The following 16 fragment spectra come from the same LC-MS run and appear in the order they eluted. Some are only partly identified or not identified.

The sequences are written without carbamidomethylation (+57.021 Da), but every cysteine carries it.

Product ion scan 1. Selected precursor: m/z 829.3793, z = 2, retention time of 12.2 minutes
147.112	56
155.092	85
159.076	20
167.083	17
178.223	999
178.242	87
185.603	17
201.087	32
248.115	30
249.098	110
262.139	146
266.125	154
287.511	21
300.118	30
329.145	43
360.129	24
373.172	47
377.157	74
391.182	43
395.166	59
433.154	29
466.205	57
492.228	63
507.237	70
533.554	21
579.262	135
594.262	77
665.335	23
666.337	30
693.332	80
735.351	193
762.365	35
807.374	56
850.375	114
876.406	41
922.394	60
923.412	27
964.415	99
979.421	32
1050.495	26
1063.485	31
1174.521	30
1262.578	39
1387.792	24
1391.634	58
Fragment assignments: y1+ at 147.112, internal EA at 201.087, b2-H2O+ at 248.115, b2-NH3+ at 249.098, y2+ at 262.139, b2+ at 266.125, internal QEA at 329.145, y3-H2O+ at 373.172, b3-H2O+ at 377.157, y3+ at 391.182, b3+ at 395.166, internal STED at 433.154, b4+ at 466.205, y4+ at 492.228, y5+ at 579.262, b5+ at 594.262, a6+ at 665.335, a6+ 13C at 666.337, b6+ at 693.332, y7+ at 735.351, b7+ at 807.374, y8+ at 850.375, b8+ at 922.394, y9+ at 964.415, b9+ at 979.421, y10+ at 1063.485, y11-NH3+ at 1174.521, y12+ at 1262.578, y13+ at 1391.634
Likeliest peptide: HQEAQVNN(deam)GVSTEDK selected as M+1 (prob. 90%)
Formula: C66H105N21O29
Intensity explained: 56%

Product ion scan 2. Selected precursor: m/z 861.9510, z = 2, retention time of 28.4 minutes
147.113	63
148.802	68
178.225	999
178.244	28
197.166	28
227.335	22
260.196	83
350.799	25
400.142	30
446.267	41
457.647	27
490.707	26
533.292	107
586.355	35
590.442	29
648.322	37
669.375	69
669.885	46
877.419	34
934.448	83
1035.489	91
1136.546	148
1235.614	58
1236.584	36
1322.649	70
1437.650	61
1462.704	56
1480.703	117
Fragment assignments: y1+ at 147.113, y2+ at 260.196, y4+ at 446.267, y5+ at 533.292, b6+ at 586.355, y6+ at 648.322, y8+ at 877.419, y9+ at 934.448, y10+ at 1035.489, y11+ at 1136.546, y12+ at 1235.614, y13+ at 1322.649, b15+ at 1462.704, y15+ at 1480.703
Likeliest peptide: KIGTSVTTGTQDSGELK selected as M+1 (prob. 99%)
Formula: C71H124N20O29
Intensity explained: 41%

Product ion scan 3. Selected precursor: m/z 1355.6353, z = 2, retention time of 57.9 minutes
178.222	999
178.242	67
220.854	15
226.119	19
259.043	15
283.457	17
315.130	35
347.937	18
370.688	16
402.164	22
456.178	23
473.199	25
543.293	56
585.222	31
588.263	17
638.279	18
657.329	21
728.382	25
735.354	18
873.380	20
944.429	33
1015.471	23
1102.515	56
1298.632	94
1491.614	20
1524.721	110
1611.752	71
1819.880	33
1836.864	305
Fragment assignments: internal PQ at 226.119, internal ANE at 315.130, b5-NH3+ at 456.178, b5+ at 473.199, y5+ at 543.293, b6-NH3+ at 585.222, y6+ at 657.329, y7+ at 728.382, b9+ at 873.380, y9+ at 944.429, y10+ at 1015.471, y11+ at 1102.515, y13+ at 1298.632, y15+ at 1524.721, y16+ at 1611.752, y18-NH3+ at 1819.880, y18+ at 1836.864
Likeliest peptide: EASANEASLPQSPEPVSASEANPSPSR selected as M+1 (prob. 90%)
Formula: C111H177N33O46
Intensity explained: 44%
Organism: Arabidopsis thaliana

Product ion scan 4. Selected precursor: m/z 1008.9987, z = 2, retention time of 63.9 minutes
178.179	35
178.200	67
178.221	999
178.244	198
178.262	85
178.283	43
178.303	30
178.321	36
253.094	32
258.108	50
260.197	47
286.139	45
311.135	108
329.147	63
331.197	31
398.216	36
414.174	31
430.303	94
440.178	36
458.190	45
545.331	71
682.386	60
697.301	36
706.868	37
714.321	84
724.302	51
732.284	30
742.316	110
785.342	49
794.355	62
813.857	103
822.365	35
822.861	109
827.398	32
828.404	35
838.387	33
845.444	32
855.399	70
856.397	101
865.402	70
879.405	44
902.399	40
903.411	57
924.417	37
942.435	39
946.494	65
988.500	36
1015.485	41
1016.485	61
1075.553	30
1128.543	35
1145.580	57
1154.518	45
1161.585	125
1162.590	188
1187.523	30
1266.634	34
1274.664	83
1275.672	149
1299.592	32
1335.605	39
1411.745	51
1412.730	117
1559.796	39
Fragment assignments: y2+ at 260.197, internal DGL at 286.139, b3-H2O+ at 311.135, b3+ at 329.147, internal FHL at 398.216, y4+ at 430.303, b4-H2O+ at 440.178, b4+ at 458.190, y5+ at 545.331, y6+ at 682.386, a6+ at 714.321, b6-H2O+ at 724.302, b6+ at 742.316, b13-NH3++ at 785.342, b14-NH3++ at 813.857, b14++ at 822.365, b14++ 13C at 822.861, b7-NH3+ at 838.387, y7+ at 845.444, b7+ at 855.399, b7+ 13C at 856.397, b8-H2O+ at 924.417, b8+ at 942.435, y8+ at 946.494, b10-NH3+ at 1154.518, y10+ at 1161.585, y10+ 13C at 1162.590, y11+ at 1274.664, y11+ 13C at 1275.672, y12+ at 1411.745
Likeliest peptide: EAQEFHLSQTYHDGLLK selected as M+1 (prob. 85%) / EAQEFHLSQ(deam)TYHDGLLK (prob. 15%)
Formula: C90H134N24O29
Intensity explained: 45%

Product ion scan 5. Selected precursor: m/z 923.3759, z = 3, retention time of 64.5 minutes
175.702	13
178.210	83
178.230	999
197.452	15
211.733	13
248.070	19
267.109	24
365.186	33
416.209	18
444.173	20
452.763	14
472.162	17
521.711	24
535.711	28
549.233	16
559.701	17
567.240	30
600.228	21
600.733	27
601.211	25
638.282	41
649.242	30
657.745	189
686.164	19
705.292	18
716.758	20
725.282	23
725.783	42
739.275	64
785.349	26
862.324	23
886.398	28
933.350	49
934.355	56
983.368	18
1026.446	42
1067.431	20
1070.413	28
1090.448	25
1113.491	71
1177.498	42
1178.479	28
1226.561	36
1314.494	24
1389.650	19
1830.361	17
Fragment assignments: b2+ at 248.070, y3+ at 365.186, b4+ at 472.162, b9++ at 535.711, y5-H2O+ at 549.233, y5+ at 567.240, b10++ at 600.228, b10++ 13C at 600.733, b5+ at 601.211, y6+ at 638.282, b11++ at 657.745, b12++ at 739.275, y7+ at 785.349, b7+ at 862.324, y8+ at 886.398, b8+ at 933.350, b8+ 13C at 934.355, b17-NH3++ at 983.368, b9+ at 1070.413, y10+ at 1090.448, y11-CH4SO+ at 1113.491, y11+ at 1177.498, b11+ at 1314.494
Likeliest peptide: SCSHEFNAHEDYISGM(ox)TFASDSMK selected as M+1 (prob. 99%)
Formula: C115H167N31O43S3
Intensity explained: 37%

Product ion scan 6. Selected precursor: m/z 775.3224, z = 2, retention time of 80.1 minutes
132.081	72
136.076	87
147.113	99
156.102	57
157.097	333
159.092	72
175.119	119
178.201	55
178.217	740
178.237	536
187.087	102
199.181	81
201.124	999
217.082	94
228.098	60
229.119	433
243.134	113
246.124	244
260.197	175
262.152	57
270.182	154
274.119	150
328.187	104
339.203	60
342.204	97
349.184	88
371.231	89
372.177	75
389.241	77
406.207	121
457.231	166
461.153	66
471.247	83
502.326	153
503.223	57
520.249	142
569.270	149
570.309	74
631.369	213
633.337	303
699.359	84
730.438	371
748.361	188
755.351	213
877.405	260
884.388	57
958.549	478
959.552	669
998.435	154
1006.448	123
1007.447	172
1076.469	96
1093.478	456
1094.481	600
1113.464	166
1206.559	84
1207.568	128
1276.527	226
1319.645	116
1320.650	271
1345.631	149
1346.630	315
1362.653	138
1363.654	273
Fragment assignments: Y immonium at 136.076, W immonium at 159.092, y1+ at 175.119, a2+ at 246.124, y2+ at 262.152, b2+ at 274.119, y3+ at 349.184, y5+ at 569.270, y6+ at 755.351, y7+ at 884.388, y8+ at 998.435, y9+ at 1113.464, y10+ at 1276.527
Likeliest peptide: SWYDNEWGYSSR (prob. 90%)
Formula: C70H88N18O23
Intensity explained: 14%

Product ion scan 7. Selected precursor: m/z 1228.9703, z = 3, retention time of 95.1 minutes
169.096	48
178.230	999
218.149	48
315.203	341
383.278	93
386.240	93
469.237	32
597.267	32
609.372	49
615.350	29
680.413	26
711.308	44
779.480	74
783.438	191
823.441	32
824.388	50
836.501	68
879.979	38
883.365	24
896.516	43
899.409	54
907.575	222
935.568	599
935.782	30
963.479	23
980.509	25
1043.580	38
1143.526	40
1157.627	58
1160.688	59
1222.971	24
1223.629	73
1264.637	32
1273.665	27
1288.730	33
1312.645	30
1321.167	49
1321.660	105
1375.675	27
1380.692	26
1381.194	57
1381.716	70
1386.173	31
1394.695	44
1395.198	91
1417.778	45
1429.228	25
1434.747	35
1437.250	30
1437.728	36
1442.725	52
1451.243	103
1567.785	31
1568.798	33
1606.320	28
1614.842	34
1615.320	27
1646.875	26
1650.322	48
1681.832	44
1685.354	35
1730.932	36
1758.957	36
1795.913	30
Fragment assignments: internal PA at 169.096, y2+ at 218.149, y3+ at 315.203, b3+ at 383.278, y4+ at 386.240, internal PASAAA at 469.237, internal PQQEN at 597.267, b5+ at 609.372, y7+ at 615.350, b6+ at 680.413, internal PQQENN at 711.308, b7+ at 779.480, y9+ at 783.438, b15++ at 823.441, b8+ at 836.501, b16++ at 879.979, y10+ at 896.516, a9+ at 907.575, b9+ at 935.568, y19++ at 963.479, y11+ at 1043.580, y12+ at 1157.627, b11+ at 1160.688, prec-NH3+++ at 1222.971, b12+ at 1288.730, b24-NH3++ at 1312.645, b24++ at 1321.167, b24++ 13C at 1321.660, y14+ at 1381.716, b25-NH3++ at 1386.173, b25++ at 1394.695, b25++ 13C at 1395.198, b13+ at 1417.778, b26-NH3++ at 1442.725, b26++ at 1451.243, y16+ at 1567.785, y16+ 13C at 1568.798, y17+ at 1681.832, b32++ at 1685.354, b16+ at 1758.957
Likeliest peptide: RIIPEAVGVPQQENNIMINGESHNFLPASAAAPAK selected as M+1 (prob. 99%)
Formula: C161H259N47O50S
Intensity explained: 63%

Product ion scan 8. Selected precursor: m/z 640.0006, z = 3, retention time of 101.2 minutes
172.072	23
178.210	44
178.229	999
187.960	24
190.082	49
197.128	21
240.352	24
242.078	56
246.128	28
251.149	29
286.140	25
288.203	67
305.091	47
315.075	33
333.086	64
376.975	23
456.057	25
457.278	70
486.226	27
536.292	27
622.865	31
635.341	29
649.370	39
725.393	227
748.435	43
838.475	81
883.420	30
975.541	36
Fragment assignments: internal VEG at 286.140, a3+ at 305.091, b3-H2O+ at 315.075, b3+ at 333.086, y4+ at 457.278, y10-NH3++ at 536.292, y12++ at 622.865, y7+ at 725.393, y8+ at 838.475, y9+ at 975.541
Likeliest peptide: N(deam)GCLVEGVLHLPGNPNVK (prob. 90%)
Formula: C83H136N24O26S
Intensity explained: 29%
Organism: Arabidopsis thaliana

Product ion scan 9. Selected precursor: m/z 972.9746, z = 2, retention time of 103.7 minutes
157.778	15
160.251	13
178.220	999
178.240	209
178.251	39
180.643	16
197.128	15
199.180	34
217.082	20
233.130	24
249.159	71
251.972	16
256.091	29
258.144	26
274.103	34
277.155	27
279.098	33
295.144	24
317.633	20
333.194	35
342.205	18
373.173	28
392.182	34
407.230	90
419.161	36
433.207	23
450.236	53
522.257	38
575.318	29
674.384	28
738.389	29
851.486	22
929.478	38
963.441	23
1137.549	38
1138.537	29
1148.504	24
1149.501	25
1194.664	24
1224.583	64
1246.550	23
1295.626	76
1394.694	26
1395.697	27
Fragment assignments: a2+ at 249.159, b2+ at 277.155, y2+ at 333.194, b3+ at 392.182, y4+ at 575.318, y5+ at 674.384, y9+ at 1137.549, y10+ at 1224.583, y11+ at 1295.626, y12+ at 1394.694, y12+ 13C at 1395.697
Likeliest peptide: LYDSAVASYGQDVELWK selected as M+1 (prob. 99%)
Formula: C89H130N20O29
Intensity explained: 18%

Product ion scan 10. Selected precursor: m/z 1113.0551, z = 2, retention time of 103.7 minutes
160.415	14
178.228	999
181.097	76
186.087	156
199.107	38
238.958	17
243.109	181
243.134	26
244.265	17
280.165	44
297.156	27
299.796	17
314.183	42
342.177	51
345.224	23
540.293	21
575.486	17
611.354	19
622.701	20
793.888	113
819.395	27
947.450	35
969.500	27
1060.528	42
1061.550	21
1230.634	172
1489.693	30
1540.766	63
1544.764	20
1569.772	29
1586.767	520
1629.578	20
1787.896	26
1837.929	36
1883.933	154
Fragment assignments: internal PT-H2O at 181.097, b2+ at 186.087, internal PT at 199.107, b3+ at 243.109, a4+ at 314.183, b4+ at 342.177, y3+ at 345.224, y15++ at 793.888, y8+ at 947.450, y9+ at 1060.528, y11+ at 1230.634, y15+ at 1586.767, y18+ at 1883.933
Likeliest peptide: NAGVPTVPGSDGLLQS(fo)TEEAVR (prob. 30%) / NAGVPTVPGSDGLLQST(fo)EEAVR (prob. 10%)

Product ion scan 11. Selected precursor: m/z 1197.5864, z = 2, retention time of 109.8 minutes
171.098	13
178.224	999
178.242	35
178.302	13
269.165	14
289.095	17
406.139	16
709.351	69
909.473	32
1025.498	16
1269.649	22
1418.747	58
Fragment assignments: b4+ at 406.139, y6+ at 709.351, y8+ at 909.473, y13+ at 1418.747
Likeliest peptide: GTSCQVVENPALLDSIGYLNDK selected as M+1 (prob. 60%)

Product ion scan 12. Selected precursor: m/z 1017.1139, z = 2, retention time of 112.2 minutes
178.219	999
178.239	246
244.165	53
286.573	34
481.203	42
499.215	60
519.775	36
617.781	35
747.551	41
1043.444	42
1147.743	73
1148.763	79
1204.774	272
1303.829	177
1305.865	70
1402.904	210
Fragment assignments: y2+ at 244.165, b6-H2O+ at 499.215, y10+ at 1147.743, y11+ at 1204.774, y12+ at 1303.829, y13+ at 1402.904
Likeliest peptide: GATESAIVVGPTLLRPILPK selected as M+1 (prob. 90%)
Formula: C93H162N24O26
Intensity explained: 34%

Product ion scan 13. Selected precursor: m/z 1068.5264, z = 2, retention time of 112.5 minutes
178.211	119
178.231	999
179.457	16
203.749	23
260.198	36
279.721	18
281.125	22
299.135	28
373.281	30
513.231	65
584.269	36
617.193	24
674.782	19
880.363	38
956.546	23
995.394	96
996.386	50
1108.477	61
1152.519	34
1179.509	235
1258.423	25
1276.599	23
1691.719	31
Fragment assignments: y2+ at 260.198, internal PNS-H2O at 281.125, internal PNS at 299.135, y3+ at 373.281, internal PNSVD at 513.231, internal PNSVDA at 584.269, b5-NH3+ at 617.193, b7+ at 880.363, y9+ at 956.546, b8+ at 995.394, b9+ at 1108.477, b10+ at 1179.509, b15+ at 1691.719
Likeliest peptide: DCSDRFVDLAPNSVDALLK selected as M+1 (prob. 90%)
Formula: C91H147N25O32S
Intensity explained: 35%

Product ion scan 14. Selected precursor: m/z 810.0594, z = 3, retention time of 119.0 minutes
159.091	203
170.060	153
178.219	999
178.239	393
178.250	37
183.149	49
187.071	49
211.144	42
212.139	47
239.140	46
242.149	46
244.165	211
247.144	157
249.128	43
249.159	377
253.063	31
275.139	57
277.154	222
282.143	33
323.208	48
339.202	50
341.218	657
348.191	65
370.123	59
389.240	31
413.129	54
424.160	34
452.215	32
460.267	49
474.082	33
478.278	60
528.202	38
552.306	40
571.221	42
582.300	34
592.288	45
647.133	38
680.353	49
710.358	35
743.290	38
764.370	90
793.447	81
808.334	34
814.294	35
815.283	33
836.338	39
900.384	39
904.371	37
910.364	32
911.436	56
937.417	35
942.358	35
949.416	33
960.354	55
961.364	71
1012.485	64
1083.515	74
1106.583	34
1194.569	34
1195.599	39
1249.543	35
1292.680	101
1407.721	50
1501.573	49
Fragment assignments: b2+ at 187.071, b3-H2O+ at 282.143, y3+ at 389.240, y4+ at 552.306, y5+ at 680.353, y6+ at 793.447, y10+ at 1195.599, y11+ at 1292.680, y12+ at 1407.721
Likeliest peptide: EGLEFDNSKDPSSDILQYLEK selected as M+1 (prob. 85%)
Formula: C106H163N25O40
Intensity explained: 8%

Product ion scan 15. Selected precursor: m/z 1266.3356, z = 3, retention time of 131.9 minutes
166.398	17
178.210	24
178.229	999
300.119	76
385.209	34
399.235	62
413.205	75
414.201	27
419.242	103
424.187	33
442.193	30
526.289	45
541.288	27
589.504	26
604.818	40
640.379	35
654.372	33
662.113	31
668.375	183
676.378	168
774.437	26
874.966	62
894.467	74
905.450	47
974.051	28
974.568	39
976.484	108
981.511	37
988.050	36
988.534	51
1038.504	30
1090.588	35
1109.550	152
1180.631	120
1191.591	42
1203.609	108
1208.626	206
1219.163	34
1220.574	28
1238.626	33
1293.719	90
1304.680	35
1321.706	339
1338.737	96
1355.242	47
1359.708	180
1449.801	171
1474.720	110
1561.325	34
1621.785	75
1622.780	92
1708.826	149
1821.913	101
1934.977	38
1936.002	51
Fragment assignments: internal PSD at 300.119, b3+ at 399.235, internal PSDI at 413.205, internal IAND at 414.201, y3+ at 419.242, internal PESQ at 442.193, internal PSDII at 526.289, b11++ at 604.818, a6+ at 640.379, b6+ at 668.375, y6+ at 676.378, b16++ at 874.966, b8+ at 894.467, y8+ at 905.450, y9+ at 976.484, b9+ at 981.511, b18++ at 988.050, b10+ at 1109.550, a11+ at 1180.631, b11-NH3+ at 1191.591, y11+ at 1203.609, b11+ at 1208.626, b22++ at 1219.163, a12+ at 1293.719, b12-NH3+ at 1304.680, b12+ at 1321.706, y13+ at 1359.708, b13+ at 1449.801, y14+ at 1474.720, y15+ at 1621.785, y15+ 13C at 1622.780, y16+ at 1708.826, y17+ at 1821.913, y18+ at 1934.977
Likeliest peptide: RIEPTAPESQVLKPSDIILSFDGVNIANDGTVPFR selected as M+1 (prob. 99%)
Formula: C169H271N45O54
Intensity explained: 65%

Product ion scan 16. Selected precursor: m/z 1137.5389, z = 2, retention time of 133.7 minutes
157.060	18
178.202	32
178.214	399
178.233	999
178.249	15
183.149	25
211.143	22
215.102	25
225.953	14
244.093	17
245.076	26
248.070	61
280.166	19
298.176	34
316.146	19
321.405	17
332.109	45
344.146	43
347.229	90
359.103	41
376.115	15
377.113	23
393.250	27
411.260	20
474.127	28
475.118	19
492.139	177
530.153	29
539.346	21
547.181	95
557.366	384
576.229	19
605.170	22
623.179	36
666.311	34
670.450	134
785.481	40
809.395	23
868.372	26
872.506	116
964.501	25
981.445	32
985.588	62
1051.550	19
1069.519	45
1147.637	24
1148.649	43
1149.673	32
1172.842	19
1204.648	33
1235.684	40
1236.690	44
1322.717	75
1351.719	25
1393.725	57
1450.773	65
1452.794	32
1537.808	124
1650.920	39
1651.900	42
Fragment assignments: b2+ at 248.070, internal PIS-H2O at 280.166, internal PIS at 298.176, internal SED at 332.109, y3+ at 347.229, b3-H2O+ at 359.103, internal EDM at 376.115, b3+ at 377.113, internal LPIS at 411.260, b4-H2O+ at 474.127, b4+ at 492.139, y5+ at 557.366, b5-H2O+ at 605.170, b5+ at 623.179, y6+ at 670.450, y7+ at 785.481, y8+ at 872.506, y9+ at 985.588, y10+ at 1148.649, y11+ at 1235.684, y11+ 13C at 1236.690, y12+ at 1322.717, y14+ at 1450.773, y15+ at 1537.808
Likeliest peptide: CSEDMLSGASSYISDLPISLK selected as M+1 (prob. 99%)
Formula: C96H157N23O36S2
Intensity explained: 42%

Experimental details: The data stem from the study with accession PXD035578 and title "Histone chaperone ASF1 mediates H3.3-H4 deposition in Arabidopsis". Organism(s): Arabidopsis thaliana. Experimental condition: strain: Col-0; method: IP-MS, 140 min gradient, Orbitrap. The peptides result from digestion with trypsin. The peptide ions were fragmented by HCD.